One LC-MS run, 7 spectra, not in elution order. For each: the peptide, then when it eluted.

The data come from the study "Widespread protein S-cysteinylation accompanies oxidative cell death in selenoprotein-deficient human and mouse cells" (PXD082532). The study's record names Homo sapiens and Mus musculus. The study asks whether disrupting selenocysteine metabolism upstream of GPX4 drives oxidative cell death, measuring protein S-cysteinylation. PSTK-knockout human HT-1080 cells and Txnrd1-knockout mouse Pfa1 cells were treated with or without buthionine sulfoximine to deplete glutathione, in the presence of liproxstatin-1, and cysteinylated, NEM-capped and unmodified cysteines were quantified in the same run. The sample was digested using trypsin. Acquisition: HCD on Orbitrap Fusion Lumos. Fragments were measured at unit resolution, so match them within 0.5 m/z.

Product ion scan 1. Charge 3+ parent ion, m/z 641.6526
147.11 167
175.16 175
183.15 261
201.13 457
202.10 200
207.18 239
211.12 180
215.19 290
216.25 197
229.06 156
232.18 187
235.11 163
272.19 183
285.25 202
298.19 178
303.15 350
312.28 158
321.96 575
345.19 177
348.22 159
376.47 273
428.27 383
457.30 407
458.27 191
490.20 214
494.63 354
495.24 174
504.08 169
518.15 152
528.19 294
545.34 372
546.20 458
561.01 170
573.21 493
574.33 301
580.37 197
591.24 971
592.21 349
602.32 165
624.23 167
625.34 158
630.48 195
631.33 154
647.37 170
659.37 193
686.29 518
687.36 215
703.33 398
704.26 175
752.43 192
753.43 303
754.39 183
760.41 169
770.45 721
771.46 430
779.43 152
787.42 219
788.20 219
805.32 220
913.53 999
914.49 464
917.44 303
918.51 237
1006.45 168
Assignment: C(+125.05)FNTLTNSFQPSLLGR (0.99)
Marked peaks: 175.16 y1+, 232.18 y2+, 345.19 y3+, 458.27 y4+, 545.34 y5+, 321.96 y6++, 770.45 y7+, 917.44 y8+, 490.20 b3+, 591.24 b4+, 805.32 b6+, 1006.45 b8+, 752.43 y7-H2O+, 753.43 y7-NH3+, 573.21 b4-H2O+, 686.29 b5-H2O+, 787.42 b6-H2O+, 201.13 a1+, 348.22 a2+, 592.21 b4+ 13C, 687.36 b5-H2O+ 13C, 754.39 y7-NH3+ 13C, 771.46 y7+ 13C
RT (min): 112.1

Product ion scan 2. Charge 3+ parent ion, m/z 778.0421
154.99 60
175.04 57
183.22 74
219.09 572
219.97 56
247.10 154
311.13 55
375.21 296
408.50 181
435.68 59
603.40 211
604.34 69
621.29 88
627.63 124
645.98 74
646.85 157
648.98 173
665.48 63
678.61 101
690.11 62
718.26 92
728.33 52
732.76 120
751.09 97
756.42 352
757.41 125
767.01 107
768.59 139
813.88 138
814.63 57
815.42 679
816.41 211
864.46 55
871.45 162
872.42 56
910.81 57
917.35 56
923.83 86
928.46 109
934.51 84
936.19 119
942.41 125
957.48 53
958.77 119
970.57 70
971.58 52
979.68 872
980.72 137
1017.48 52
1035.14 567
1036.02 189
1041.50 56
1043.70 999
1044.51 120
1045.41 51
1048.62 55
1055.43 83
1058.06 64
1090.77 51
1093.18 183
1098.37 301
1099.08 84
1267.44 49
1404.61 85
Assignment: M(+15.99)VQSEDDARQDIIPDVEISR (0.99)
Marked peaks: 175.04 y1+, 603.40 y5+, 718.26 y6+, 815.42 y7+, 408.50 y7++, 928.46 y8+, 1041.50 y9+, 756.42 y13++, 813.88 y14++, 871.45 y15++, 936.19 y16++, 1043.70 y18++, 1093.18 y19++, 247.10 b2+, 1048.62 b9+, 1404.61 b12+, 219.09 a2+, 375.21 y3+ or b3+, 979.68 y17++ or b17++, 604.34 y5+ 13C, 816.41 y7+ 13C
RT (min): 66.2

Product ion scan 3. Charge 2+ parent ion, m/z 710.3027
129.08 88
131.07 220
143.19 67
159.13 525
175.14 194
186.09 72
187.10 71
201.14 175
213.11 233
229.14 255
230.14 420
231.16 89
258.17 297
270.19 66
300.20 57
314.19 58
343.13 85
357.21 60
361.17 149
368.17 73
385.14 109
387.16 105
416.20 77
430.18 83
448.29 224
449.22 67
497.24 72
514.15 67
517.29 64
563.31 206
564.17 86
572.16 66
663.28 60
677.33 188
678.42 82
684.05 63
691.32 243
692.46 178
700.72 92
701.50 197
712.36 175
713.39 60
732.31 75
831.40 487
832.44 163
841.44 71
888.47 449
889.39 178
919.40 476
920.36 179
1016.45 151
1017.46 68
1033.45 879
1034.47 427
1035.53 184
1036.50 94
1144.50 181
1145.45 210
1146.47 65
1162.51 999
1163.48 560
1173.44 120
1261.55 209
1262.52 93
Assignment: SAVENC(+125.05)QDSWR (0.99)
Marked peaks: 175.14 y1+, 361.17 y2+, 448.29 y3+, 563.31 y4+, 691.32 y5+, 919.40 y6+, 1033.45 y7+, 517.29 y7++, 1162.51 y8+, 1261.55 y9+, 258.17 b3+, 387.16 b4+, 343.13 y2-H2O+, 430.18 y3-H2O+, 1016.45 y7-NH3+, 1144.50 y8-H2O+, 1145.45 y8-NH3+, 712.36 b6-NH3+, 131.07 a2+, 230.14 a3+, 701.50 p-H2O++, 449.22 y3+ 13C, 564.17 y4+ 13C, 713.39 b6-NH3+ 13C, 920.36 y6+ 13C, 1017.46 y7-NH3+ 13C, 1034.47 y7+ 13C, 1146.47 y8-NH3+ 13C, 1163.48 y8+ 13C, 1262.52 y9+ 13C
RT (min): 39.2

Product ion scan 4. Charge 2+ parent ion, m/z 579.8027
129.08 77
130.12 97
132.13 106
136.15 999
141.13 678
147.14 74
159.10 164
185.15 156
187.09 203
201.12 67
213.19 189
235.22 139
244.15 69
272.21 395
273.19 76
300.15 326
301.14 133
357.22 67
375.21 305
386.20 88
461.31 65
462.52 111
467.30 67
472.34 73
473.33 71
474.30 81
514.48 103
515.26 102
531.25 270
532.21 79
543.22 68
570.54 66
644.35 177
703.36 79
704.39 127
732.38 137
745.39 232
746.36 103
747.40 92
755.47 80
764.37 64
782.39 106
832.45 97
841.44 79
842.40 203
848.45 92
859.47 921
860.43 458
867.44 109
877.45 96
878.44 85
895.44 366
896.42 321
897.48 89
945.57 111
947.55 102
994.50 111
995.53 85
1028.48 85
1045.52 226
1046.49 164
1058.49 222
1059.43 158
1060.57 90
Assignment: LWNTLGVC(+125.05)K (0.99)
Marked peaks: 147.14 y1+, 375.21 y2+, 474.30 y3+, 531.25 y4+, 644.35 y5+, 745.39 y6+, 859.47 y7+, 1045.52 y8+, 300.15 b2+, 129.08 y1-H2O+, 130.12 y1-NH3+, 357.22 y2-H2O+, 841.44 y7-H2O+, 842.40 y7-NH3+, 1028.48 y8-NH3+, 994.50 b8-H2O+, 272.21 a2+, 386.20 a3+, 159.10 imm(W), 532.21 y4+ 13C, 746.36 y6+ 13C, 860.43 y7+ 13C, 995.53 b8-H2O+ 13C, 1046.49 y8+ 13C
RT (min): 79.4

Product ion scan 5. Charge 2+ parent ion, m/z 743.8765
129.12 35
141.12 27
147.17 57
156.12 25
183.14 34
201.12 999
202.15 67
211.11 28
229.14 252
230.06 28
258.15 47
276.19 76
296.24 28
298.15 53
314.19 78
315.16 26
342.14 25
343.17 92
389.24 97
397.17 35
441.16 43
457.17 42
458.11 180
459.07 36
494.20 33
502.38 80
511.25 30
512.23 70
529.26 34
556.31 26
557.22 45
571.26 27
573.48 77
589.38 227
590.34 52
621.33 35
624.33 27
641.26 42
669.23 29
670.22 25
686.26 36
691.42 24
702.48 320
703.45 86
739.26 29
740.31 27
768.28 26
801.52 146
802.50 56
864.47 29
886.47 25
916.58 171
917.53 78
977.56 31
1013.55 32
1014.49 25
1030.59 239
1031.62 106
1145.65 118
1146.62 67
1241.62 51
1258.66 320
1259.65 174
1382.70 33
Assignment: DIC(+125.05)NDVLSLLEK (0.99)
Marked peaks: 147.17 y1+, 276.19 y2+, 389.24 y3+, 502.38 y4+, 589.38 y5+, 702.48 y6+, 801.52 y7+, 916.58 y8+, 1030.59 y9+, 1258.66 y10+, 229.14 b2+, 457.17 b3+, 571.26 b4+, 686.26 b5+, 129.12 y1-H2O+, 258.15 y2-H2O+, 1013.55 y9-NH3+, 1241.62 y10-NH3+, 211.11 b2-H2O+, 669.23 b5-NH3+, 768.28 b6-NH3+, 201.12 a2+, 590.34 y5+ 13C, 703.45 y6+ 13C, 802.50 y7+ 13C, 917.53 y8+ 13C, 1014.49 y9-NH3+ 13C, 1031.62 y9+ 13C, 1259.65 y10+ 13C
RT (min): 125.4

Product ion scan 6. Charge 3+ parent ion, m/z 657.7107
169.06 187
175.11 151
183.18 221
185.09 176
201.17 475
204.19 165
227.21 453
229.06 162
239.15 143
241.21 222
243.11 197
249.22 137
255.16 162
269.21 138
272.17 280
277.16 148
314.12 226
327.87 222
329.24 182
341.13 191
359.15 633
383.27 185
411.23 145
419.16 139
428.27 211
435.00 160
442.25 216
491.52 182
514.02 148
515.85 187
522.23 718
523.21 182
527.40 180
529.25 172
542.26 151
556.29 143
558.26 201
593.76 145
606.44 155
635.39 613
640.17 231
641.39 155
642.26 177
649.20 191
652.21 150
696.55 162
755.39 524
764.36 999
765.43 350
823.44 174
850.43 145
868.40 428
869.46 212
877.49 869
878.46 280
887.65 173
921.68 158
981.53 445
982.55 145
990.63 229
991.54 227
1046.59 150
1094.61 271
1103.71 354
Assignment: AELAEQLILLLELYSPR (0.99)
Marked peaks: 175.11 y1+, 272.17 y2+, 359.15 y3+, 522.23 y4+, 635.39 y5+, 764.36 y6+, 877.49 y7+, 990.63 y8+, 1103.71 y9+, 201.17 b2+, 314.12 b3+, 642.26 b6+, 755.39 b7+, 868.40 b8+, 435.00 b8++, 981.53 b9+, 491.52 b9++, 1094.61 b10+, 255.16 y2-NH3+, 341.13 y3-H2O+, 850.43 b15++ or b8-H2O+, 523.21 y4+ 13C, 765.43 y6+ 13C, 869.46 b8+ 13C, 878.46 y7+ 13C, 982.55 b9+ 13C
RT (min): 133.2

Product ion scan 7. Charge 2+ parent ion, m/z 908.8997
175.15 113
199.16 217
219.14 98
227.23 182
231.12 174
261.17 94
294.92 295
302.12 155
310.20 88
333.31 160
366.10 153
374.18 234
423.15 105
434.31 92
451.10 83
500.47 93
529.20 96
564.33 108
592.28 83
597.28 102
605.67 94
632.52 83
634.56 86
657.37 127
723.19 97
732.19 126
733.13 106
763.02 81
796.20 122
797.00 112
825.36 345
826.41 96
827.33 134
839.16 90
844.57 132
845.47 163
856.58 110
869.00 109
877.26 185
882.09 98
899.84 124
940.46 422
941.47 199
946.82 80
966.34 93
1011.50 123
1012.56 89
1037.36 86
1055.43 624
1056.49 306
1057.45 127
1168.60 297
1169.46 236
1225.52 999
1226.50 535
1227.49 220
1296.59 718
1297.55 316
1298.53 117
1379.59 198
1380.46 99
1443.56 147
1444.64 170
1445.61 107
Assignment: LLM(+15.99)M(+15.99)AGIDDC(+125.05)YTSAR (0.99)
Marked peaks: 175.15 y1+, 333.31 y3+, 434.31 y4+, 597.28 y5+, 825.36 y6+, 940.46 y7+, 1055.43 y8+, 1168.60 y9+, 1225.52 y10+, 1296.59 y11+, 1443.56 y12+, 227.23 b2+, 374.18 b3+, 592.28 b5+, 199.16 a2+, 564.33 a5+, 899.84 p-H2O++, 826.41 y6+ 13C, 941.47 y7+ 13C, 1056.49 y8+ 13C, 1169.46 y9+ 13C, 1226.50 y10+ 13C, 1297.55 y11+ 13C
RT (min): 64.7